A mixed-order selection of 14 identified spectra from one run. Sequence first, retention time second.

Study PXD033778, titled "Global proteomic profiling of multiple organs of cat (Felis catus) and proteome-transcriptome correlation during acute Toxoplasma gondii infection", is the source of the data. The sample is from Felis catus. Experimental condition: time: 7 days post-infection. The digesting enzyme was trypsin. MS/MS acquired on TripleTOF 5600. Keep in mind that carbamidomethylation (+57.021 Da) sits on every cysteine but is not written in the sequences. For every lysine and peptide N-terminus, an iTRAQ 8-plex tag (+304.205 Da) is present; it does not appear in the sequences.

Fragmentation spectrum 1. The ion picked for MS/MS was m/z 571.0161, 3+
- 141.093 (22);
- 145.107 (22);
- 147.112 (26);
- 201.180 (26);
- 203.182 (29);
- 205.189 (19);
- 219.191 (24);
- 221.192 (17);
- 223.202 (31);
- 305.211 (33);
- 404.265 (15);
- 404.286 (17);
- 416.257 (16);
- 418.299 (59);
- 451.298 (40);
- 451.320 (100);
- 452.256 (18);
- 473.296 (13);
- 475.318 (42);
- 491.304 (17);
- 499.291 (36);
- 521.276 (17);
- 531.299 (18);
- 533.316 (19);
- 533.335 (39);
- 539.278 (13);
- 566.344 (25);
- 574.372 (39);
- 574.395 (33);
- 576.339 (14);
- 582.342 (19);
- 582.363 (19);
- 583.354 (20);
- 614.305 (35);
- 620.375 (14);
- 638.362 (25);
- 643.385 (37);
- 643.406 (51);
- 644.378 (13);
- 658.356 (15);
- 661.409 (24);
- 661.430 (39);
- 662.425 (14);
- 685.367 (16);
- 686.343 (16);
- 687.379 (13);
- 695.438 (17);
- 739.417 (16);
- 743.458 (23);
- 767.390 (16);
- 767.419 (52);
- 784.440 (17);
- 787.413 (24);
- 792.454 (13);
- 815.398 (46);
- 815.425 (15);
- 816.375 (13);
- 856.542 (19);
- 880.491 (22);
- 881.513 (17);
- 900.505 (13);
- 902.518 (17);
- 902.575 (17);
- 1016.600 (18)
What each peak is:
451.320  y1 +K
582.363  y2 +M
695.438  y3 +L
418.299  b1 +L
475.318  b2 +G
574.395  b3 +V
661.409  b4 +S
902.575  b6 +IQ
1016.600  b7 +N
792.454  y4-NH3
638.362  y9-H2O++
643.406  b4-H2O
305.211  cleaved tag
Rank 1: LGVSIQNLMK, 0.99
Retention time: 42.3 min

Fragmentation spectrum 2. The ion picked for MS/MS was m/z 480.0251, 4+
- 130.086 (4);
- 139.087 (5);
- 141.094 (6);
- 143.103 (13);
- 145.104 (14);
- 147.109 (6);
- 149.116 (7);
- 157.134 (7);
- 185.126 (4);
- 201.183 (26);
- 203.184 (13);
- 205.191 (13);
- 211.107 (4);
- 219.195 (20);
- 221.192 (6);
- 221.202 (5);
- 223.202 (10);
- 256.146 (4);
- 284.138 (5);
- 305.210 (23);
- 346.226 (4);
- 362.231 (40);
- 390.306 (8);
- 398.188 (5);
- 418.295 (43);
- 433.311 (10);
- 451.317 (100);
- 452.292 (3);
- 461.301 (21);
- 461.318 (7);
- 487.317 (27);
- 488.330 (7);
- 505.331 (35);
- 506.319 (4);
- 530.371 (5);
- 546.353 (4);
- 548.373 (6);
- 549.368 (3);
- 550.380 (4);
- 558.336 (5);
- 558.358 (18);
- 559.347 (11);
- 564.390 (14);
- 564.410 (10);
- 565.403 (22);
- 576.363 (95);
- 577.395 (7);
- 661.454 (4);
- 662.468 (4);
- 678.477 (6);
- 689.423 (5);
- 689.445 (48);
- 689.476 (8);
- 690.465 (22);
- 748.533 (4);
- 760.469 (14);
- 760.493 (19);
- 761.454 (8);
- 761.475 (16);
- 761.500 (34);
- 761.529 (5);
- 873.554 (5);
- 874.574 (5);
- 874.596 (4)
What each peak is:
451.317  y1 +K
550.380  y2 +V
362.231  b1 +G
461.301  b2 +V
558.358  b3 +P
433.311  a2
305.210  cleaved tag
Rank 1: GVPWNFTFNVK, 0.98
Retention time: 45.4 min

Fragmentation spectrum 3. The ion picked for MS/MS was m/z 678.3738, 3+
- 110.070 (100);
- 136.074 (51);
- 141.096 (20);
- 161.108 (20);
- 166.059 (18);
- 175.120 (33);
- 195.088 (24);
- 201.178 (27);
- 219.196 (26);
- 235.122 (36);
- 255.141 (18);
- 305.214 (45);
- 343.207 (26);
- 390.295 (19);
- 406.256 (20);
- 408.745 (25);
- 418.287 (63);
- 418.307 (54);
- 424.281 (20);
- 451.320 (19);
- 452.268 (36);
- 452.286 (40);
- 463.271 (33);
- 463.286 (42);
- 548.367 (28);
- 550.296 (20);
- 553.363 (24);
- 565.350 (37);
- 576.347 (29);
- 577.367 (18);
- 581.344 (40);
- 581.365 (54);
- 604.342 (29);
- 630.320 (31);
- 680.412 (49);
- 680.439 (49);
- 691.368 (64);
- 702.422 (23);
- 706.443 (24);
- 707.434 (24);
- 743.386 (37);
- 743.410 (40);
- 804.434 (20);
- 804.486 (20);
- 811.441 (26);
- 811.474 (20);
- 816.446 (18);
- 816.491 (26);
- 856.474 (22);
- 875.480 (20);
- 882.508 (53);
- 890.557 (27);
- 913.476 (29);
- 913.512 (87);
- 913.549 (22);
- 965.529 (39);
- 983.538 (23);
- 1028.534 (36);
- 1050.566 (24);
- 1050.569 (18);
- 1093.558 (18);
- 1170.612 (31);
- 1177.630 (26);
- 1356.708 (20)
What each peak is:
175.120  y1 +R
343.207  y3 +AP
630.320  y6 +SAE
743.410  y7 +L
856.474  y8 +I
913.512  y9 +G
1050.569  y10 +H
581.365  b2 +IY
680.439  b3 +V
811.474  b4 +M
882.508  b5 +A
983.538  b6 +T
1177.630  b8 +HG
255.141  y2-NH3
965.529  b6-H2O
390.295  a1
553.363  a2
110.070  H immonium
136.074  Y immonium
305.214  cleaved tag
Rank 1: IYVMATHGILSAEAPR, 0.99
Retention time: 43.1 min

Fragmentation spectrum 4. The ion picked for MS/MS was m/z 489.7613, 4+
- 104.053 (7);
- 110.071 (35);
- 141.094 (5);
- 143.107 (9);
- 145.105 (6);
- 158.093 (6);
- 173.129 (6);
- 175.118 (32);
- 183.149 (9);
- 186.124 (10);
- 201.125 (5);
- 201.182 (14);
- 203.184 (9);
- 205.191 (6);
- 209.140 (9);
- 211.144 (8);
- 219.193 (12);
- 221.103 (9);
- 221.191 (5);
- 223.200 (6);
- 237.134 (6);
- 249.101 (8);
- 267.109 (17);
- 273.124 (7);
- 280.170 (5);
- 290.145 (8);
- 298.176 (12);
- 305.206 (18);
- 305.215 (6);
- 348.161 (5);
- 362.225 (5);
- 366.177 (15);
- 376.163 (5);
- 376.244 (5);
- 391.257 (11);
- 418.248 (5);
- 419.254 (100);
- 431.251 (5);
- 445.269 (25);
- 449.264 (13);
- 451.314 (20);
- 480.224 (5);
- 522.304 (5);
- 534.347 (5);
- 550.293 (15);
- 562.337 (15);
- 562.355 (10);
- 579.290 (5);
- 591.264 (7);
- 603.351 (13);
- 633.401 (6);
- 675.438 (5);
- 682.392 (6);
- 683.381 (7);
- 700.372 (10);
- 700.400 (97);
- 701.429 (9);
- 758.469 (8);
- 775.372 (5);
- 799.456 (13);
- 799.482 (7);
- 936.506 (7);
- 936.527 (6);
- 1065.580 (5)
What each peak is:
175.118  y1 +R
290.145  y2 +D
603.351  y5 +LSL
700.400  y6 +P
799.456  y7 +V
936.527  y8 +H
1065.580  y9 +E
419.254  b1 +N
550.293  b2 +M
579.290  b7++
158.093  y1-NH3
273.124  y2-NH3
682.392  y6-H2O
683.381  y6-NH3
775.372  b4-NH3
391.257  a1
522.304  a2
173.129  int LS-CO
183.149  int PL-CO
201.125  int LS
209.140  int HV-CO
211.144  int PL
237.134  int HV
267.109  int EH
298.176  int PLS
366.177  int VEH
104.053  M immonium
110.071  H immonium
305.215  cleaved tag
Rank 1: NMQNVEHVPLSLDR, 0.99
Retention time: 30.4 min

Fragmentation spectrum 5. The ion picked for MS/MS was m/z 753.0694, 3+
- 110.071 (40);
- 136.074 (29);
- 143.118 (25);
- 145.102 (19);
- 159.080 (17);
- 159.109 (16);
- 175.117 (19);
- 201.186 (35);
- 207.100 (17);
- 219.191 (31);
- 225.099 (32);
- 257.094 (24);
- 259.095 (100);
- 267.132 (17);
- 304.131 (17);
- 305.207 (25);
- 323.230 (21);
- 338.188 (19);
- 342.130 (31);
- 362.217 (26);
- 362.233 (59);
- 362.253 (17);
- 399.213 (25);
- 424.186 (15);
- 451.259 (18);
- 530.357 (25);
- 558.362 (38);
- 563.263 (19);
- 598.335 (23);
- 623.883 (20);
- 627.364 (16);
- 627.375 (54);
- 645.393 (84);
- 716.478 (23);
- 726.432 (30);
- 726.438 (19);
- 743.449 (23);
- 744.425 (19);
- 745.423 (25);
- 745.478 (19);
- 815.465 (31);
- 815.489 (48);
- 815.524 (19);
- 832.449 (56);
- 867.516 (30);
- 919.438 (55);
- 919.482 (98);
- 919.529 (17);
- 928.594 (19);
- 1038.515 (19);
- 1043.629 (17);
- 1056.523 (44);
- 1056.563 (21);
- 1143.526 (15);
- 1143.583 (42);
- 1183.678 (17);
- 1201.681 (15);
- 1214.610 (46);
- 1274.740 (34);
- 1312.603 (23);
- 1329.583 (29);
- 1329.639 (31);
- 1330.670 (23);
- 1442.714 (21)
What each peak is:
175.117  y1 +R
338.188  y2 +Y
451.259  y3 +L
598.335  y4 +F
745.423  y5 +F
832.449  y6 +S
919.482  y7 +S
1056.523  y8 +H
1143.583  y9 +S
1214.610  y10 +A
1329.639  y11 +D
1442.714  y12 +I
362.233  b1 +G
558.362  b3 +PV
645.393  b4 +S
815.489  b6 +VA
928.594  b7 +I
1043.629  b8 +D
1201.681  b10 +AS
1038.515  y8-H2O
1312.603  y11-NH3
627.375  b4-H2O
726.438  b5-H2O
1183.678  b10-H2O
530.357  a3
225.099  int SH
110.071  H immonium
136.074  Y immonium
Rank 1: GPVSVAIDASHSSFFLYR, 0.99
Retention time: 46.1 min

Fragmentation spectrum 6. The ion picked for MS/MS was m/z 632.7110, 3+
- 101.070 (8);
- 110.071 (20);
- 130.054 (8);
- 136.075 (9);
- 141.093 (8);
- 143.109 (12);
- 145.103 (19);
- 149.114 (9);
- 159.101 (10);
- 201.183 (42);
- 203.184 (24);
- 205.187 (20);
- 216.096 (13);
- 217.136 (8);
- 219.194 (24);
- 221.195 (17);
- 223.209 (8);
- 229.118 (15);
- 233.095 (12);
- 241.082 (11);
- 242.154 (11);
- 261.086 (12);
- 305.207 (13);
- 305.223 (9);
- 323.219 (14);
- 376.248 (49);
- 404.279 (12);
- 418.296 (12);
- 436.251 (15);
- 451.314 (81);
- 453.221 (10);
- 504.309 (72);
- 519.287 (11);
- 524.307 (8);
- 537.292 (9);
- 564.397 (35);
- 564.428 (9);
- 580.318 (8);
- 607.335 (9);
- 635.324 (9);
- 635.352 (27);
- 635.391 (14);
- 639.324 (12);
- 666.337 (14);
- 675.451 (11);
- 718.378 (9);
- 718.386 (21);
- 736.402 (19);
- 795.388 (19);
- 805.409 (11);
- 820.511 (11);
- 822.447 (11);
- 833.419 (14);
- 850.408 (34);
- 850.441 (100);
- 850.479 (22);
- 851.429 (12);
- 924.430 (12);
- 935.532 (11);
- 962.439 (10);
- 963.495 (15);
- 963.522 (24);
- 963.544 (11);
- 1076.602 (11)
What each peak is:
451.314  y1 +K
564.397  y2 +I
820.511  y4 +QQ
376.248  b1 +A
504.309  b2 +Q
635.352  b3 +M
736.402  b4 +T
850.441  b5 +N
963.522  b6 +I
1076.602  b7 +L
718.386  b4-H2O
833.419  b5-NH3
822.447  a5
935.532  a6
101.070  Q immonium
Rank 1: AQMTNILQQIK, 0.99
Retention time: 40.2 min

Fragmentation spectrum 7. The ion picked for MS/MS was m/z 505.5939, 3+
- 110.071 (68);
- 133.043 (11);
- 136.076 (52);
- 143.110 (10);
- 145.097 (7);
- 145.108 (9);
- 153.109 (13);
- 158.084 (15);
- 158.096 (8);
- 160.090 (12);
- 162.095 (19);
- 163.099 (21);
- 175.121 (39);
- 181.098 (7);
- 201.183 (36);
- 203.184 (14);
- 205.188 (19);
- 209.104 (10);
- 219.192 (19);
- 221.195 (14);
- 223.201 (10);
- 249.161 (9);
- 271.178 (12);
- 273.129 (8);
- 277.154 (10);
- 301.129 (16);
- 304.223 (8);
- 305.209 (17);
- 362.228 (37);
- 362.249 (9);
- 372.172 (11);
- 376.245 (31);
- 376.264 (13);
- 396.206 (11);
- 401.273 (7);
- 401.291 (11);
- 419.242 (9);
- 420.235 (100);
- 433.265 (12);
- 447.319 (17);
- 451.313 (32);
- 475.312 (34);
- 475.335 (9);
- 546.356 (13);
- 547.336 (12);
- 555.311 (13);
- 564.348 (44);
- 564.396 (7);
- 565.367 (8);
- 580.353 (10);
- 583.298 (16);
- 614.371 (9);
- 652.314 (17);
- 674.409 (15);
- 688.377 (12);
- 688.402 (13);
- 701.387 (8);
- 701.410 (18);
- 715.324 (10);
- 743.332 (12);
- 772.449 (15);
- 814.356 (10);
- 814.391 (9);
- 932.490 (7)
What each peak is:
175.121  y1 +R
401.291  y3 +LI
564.348  y4 +Y
701.410  y5 +H
772.449  y6 +A
932.490  y7 +C
420.235  b1 +D
583.298  b2 +Y
743.332  b3 +C
814.356  b4 +A
271.178  y2-NH3
555.311  a2
110.071  H immonium
133.043  C(cam) immonium
136.076  Y immonium
Rank 1: DYCAHYLIR, 0.99
Retention time: 25.6 min

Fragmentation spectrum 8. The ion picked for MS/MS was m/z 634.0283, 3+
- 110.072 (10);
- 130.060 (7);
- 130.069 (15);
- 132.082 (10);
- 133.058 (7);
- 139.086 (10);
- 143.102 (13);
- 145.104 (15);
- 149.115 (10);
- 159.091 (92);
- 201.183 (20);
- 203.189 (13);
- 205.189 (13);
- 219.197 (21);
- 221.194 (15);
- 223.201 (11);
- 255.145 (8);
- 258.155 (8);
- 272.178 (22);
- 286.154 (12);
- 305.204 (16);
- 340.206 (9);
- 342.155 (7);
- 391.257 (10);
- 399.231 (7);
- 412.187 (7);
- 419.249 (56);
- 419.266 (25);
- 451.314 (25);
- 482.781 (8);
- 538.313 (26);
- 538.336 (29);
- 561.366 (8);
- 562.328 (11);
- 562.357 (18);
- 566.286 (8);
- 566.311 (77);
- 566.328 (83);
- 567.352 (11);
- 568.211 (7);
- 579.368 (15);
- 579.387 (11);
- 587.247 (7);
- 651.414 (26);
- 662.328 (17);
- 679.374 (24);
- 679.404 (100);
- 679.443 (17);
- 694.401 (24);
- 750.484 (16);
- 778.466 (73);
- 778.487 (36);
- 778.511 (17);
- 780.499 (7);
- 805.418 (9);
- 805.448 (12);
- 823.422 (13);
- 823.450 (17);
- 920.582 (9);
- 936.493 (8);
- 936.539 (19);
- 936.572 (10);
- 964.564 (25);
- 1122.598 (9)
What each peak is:
451.314  y1 +K
579.368  y2 +Q
694.401  y3 +D
823.450  y4 +E
936.539  y5 +L
1122.598  y6 +W
419.249  b1 +N
566.328  b2 +F
679.404  b3 +I
778.466  b4 +V
964.564  b5 +W
561.366  y2-H2O
562.357  y2-NH3
805.448  y4-H2O
391.257  a1
538.336  a2
651.414  a3
286.154  int VW
159.091  W immonium
Rank 1: NFIVWLEDQK, 0.99
Retention time: 49.4 min

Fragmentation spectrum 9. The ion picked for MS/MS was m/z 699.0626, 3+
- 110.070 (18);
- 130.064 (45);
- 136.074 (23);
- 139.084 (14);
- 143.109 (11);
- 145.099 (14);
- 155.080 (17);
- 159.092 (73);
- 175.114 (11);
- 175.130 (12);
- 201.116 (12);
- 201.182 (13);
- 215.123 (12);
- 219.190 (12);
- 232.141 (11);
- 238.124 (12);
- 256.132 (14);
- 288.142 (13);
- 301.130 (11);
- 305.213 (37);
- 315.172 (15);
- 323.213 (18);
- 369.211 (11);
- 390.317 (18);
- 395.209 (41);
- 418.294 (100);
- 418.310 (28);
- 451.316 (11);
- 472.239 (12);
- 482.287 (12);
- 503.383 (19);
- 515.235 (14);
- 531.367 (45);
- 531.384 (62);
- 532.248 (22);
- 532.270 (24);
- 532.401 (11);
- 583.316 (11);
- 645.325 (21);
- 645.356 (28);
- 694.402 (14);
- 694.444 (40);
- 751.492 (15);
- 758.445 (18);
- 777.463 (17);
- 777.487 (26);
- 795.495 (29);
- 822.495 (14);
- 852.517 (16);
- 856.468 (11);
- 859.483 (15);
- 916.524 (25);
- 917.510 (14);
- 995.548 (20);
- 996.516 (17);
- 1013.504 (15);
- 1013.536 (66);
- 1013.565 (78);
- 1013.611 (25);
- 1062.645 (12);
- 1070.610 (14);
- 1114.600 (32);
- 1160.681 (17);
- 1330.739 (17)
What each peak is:
232.141  y2 +GR
395.209  y3 +Y
532.270  y4 +H
645.356  y5 +L
758.445  y6 +L
859.483  y7 +T
1013.565  y9 +PG
1114.600  y10 +T
418.294  b1 +I
531.384  b2 +L
694.444  b3 +Y
795.495  b4 +T
515.235  y4-NH3
995.548  y9-H2O
996.516  y9-NH3
777.487  b4-H2O
503.383  a2
256.132  int TPG
301.130  int HY
110.070  H immonium
136.074  Y immonium
159.092  W immonium
305.213  cleaved tag
Rank 1: ILYTWTPGTLLHYGR, 0.99
Retention time: 49.5 min

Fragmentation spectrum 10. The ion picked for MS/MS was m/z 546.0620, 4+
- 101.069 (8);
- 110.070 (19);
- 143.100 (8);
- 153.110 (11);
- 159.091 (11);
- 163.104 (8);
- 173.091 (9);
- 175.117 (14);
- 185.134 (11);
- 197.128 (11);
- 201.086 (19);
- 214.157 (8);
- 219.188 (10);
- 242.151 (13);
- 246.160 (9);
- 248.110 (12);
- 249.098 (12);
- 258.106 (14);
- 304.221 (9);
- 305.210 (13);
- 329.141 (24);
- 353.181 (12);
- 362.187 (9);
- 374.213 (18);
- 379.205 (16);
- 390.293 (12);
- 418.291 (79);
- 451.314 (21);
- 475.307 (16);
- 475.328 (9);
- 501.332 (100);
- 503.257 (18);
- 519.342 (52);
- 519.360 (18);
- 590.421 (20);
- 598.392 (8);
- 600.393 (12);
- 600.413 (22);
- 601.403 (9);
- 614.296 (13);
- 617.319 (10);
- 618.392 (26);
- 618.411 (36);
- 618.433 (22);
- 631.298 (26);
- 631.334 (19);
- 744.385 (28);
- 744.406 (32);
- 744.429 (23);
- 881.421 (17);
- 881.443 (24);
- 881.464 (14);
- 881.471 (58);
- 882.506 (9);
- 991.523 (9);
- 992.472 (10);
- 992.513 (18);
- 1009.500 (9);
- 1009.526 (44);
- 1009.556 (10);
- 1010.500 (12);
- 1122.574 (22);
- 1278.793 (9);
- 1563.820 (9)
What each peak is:
175.117  y1 +R
246.160  y2 +A
374.213  y3 +Q
503.257  y4 +E
744.406  y6 +LQ
881.464  y7 +H
1009.526  y8 +Q
1563.820  y13
418.291  b1 +L
519.342  b2 +T
618.411  b3 +V
614.296  y5-NH3
991.523  y8-H2O
992.472  y8-NH3
617.319  y10-NH3++
501.332  b2-H2O
600.393  b3-H2O
590.421  a3
173.091  int AE-CO
201.086  int AE
242.151  int QI
258.106  int EQ
379.205  int IQH
101.069  Q immonium
110.070  H immonium
305.210  cleaved tag
Rank 1: LTVIAEQIQHLQEQAR, 0.99
Retention time: 51.0 min

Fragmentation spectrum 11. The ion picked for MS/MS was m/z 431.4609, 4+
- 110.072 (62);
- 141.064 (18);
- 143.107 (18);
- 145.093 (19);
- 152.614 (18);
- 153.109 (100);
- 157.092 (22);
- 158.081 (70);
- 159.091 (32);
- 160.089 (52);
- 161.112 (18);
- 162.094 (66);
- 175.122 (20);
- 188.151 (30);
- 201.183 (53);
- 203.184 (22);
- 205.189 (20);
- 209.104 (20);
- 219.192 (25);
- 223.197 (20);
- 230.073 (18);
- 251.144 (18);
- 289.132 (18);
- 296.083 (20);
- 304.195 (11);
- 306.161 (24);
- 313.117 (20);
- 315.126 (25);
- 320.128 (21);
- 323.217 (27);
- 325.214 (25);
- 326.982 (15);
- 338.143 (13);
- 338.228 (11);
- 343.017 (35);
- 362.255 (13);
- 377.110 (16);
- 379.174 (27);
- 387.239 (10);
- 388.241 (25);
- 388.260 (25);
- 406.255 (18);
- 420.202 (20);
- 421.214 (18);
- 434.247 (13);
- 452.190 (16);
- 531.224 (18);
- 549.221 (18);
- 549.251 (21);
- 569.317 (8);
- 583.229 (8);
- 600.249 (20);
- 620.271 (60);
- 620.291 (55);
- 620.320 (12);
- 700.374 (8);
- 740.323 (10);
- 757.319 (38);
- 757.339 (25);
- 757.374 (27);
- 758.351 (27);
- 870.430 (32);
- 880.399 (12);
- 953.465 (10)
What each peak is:
306.161  y2 +MR
420.202  y3 +N
549.251  y4 +E
620.291  y5 +A
757.339  y6 +H
379.174  y6++
870.430  y7 +I
406.255  b1 +T
289.132  y2-NH3
531.224  y4-H2O
740.323  y6-NH3
953.465  y8-CH4SO
377.110  int NDM[+15.9949]
452.190  int HAEN
110.072  H immonium
Rank 1: TANDM[+15.9949]IHAENMR, 0.99
Retention time: 16.6 min

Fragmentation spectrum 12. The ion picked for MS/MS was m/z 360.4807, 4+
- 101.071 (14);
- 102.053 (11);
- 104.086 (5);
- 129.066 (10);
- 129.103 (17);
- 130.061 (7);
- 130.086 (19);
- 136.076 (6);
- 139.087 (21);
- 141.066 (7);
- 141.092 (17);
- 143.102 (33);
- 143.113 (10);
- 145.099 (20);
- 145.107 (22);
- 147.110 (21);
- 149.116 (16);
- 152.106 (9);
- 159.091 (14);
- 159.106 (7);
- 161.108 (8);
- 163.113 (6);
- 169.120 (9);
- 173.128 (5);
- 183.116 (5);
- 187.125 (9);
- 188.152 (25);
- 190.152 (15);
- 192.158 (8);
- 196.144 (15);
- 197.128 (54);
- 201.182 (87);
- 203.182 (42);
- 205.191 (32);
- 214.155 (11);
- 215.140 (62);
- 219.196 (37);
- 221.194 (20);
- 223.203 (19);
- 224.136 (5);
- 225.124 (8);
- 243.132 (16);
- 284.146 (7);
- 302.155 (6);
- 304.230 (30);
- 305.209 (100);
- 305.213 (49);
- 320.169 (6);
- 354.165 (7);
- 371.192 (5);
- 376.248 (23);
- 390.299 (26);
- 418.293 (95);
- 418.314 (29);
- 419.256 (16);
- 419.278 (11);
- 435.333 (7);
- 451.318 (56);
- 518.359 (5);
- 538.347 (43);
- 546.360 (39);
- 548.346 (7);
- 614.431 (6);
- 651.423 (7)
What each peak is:
451.318  y1 +K
538.347  y2 +S
651.423  y3 +L
418.293  b1 +L
546.360  b2 +Q
390.299  a1
518.359  a2
101.071  Q immonium
102.053  E immonium
305.209  cleaved tag
Rank 1: LQLELSK, 0.95
Retention time: 32.2 min

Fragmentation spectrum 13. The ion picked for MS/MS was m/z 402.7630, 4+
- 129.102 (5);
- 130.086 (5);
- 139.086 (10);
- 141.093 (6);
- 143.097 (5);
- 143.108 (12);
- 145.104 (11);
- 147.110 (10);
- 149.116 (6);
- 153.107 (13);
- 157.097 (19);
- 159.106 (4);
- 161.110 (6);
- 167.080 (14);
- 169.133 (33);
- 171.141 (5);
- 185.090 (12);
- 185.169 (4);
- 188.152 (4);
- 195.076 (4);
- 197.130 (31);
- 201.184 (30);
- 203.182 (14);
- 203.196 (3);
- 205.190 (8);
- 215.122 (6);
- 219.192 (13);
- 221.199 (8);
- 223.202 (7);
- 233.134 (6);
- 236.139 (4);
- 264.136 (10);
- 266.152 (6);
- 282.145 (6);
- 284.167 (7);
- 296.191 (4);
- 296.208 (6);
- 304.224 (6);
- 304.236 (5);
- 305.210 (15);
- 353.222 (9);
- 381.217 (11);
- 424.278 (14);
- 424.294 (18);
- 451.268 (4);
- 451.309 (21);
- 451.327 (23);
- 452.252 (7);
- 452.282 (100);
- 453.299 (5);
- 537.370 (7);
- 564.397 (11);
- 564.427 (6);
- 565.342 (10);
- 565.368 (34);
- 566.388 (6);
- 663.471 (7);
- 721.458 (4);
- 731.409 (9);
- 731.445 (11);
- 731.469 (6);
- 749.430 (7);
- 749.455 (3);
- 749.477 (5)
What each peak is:
451.327  y1 +K
564.397  y2 +I
663.471  y3 +V
452.282  b1 +F
565.368  b2 +L
749.455  b4 +PS
731.445  b4-H2O
424.294  a1
537.370  a2
721.458  a4
264.136  int PSP-H2O
282.145  int PSP
381.217  int PSPV
Rank 1: FLPSPVVIK, 0.99
Retention time: 40.4 min

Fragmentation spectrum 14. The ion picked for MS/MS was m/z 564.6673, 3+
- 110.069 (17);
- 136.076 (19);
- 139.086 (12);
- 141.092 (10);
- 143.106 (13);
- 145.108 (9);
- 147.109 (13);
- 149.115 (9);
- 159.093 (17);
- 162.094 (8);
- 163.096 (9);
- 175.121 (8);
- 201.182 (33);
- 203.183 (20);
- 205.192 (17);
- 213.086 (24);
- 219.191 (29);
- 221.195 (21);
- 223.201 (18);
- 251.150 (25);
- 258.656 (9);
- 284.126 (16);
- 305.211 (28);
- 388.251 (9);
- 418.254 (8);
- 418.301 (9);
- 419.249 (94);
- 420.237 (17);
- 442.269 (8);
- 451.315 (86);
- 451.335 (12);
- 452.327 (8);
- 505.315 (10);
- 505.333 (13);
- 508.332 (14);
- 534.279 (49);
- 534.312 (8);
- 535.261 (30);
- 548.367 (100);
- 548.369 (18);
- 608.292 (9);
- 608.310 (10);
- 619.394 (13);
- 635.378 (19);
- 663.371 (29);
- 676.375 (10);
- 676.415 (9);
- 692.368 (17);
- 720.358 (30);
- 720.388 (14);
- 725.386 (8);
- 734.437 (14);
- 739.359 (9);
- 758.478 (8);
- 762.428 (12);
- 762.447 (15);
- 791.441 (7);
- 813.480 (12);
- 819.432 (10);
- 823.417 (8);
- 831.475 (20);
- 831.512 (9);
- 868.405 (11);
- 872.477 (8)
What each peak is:
451.315  y1 +K
548.369  y2 +P
619.394  y3 +A
734.437  y4 +D
831.475  y5 +P
419.249  b1 +N
663.371  b3 +PF
762.447  b4 +V
813.480  y5-H2O
635.378  a3
305.211  cleaved tag
Rank 1: NPFVVPDAPK, 0.99
Retention time: 32.0 min